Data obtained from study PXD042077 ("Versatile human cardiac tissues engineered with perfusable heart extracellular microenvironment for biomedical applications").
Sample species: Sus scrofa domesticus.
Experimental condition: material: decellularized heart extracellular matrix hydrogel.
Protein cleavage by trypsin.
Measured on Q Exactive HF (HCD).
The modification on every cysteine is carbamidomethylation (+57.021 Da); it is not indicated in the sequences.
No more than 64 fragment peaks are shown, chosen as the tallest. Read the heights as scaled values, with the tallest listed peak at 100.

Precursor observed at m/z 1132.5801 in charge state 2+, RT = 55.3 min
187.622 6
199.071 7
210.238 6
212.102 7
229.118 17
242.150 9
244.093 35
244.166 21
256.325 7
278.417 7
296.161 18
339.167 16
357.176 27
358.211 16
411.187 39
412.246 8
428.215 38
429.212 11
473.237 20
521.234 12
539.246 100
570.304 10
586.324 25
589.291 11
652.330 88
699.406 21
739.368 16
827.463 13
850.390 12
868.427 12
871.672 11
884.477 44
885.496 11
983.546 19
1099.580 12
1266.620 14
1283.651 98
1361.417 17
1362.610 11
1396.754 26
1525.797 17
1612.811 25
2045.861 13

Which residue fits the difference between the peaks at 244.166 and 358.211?
The observed gap, 114.045, agrees with the residue mass of asparagine (N), 114.043.

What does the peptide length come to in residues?
21 residues long.

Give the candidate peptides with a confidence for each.
(-17.03)-QALDQLSEIGQDVGQLLDNPK
Reliability: 0.99

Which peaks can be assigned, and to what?
mz,ion
244.166,y2
358.211,y3
473.237,y4
586.324,y5
699.406,y6
827.463,y7
884.477,y8
983.546,y9
1283.651,y12
1396.754,y13
1525.797,y14
1612.811,y15
296.161,b3
411.187,b4
539.246,b5
652.330,b6
739.368,b7
1266.620,y12-NH3
521.234,b5-H2O
850.390,b8-H2O
212.102,NP internal
229.118,LD internal
242.150,QL internal
244.093,DQ internal
357.176,LDQ internal
428.215,ALDQ internal

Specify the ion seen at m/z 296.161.
m/z 296.161: b3, the first 3 residues (QAL), charge 1+.

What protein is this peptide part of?
Utrophin (A0A4X1VQ13), residues 585 to 605 (not unique: other genes encoding it, 27).